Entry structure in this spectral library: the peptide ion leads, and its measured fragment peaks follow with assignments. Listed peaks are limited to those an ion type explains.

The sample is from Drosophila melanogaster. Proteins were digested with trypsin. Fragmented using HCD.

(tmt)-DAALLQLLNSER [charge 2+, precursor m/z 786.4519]
101.072 21 immonium Q
158.093 17 y(1)-NH3
175.119 67 y(1)
230.170 42 intact tag
256.165 30 int. AAL
304.162 14 y(2)
345.198 55 b(1)
355.234 31 int. LLQ
416.234 52 b(2)
459.277 32 a(3)
487.272 91 b(3)
572.362 21 a(4)
600.355 100 b(4)
685.446 18 a(5)
713.440 44 b(5)
841.498 42 b(6)
1227.701 33 y(11)
Confidence: almost certain, 99%